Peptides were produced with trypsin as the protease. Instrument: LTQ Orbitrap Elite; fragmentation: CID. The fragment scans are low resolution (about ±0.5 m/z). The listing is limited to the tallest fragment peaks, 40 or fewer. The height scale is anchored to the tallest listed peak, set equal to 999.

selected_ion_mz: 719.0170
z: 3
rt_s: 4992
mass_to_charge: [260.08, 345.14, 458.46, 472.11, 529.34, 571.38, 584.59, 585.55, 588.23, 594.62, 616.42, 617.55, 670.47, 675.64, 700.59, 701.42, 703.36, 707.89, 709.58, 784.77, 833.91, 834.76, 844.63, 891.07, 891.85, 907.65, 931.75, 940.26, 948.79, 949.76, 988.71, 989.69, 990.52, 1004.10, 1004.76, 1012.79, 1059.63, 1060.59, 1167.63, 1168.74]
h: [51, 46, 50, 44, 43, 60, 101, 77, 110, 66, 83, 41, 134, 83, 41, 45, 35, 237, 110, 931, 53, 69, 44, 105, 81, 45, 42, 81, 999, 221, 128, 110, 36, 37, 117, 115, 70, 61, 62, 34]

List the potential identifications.
MQDNVIDATPYFLEENKK - confident, 99%

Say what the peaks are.
260.08 (b2), 472.11 (b4-17), 571.38 (b5-17), 584.59 (y9^2), 588.23 (b5), 594.62 (y15^3), 670.47 (y11^2), 675.64 (y17^3), 701.42 (b6), 784.77 (y13^2), 833.91 (y14^2), 891.07 (y15^2), 907.65 (y7), 948.79 (y16^2), 988.71 (b9), 1012.79 (y17^2), 1167.63 (y9), 1168.74 (y9+i)

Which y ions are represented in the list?
y7, y9, y11, y13, y14, y15, y16 and y17.

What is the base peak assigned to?
You are looking at y16^2 at m/z 948.79, which corresponds to the last 16 residues (DNVIDATPYFLEENKK), charge 2+.

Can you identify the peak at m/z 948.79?
The m/z 948.79 peak is y16^2, meaning the last 16 residues (DNVIDATPYFLEENKK), charge 2+.

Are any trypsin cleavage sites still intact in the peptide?
Yes: after K17 (1 in all).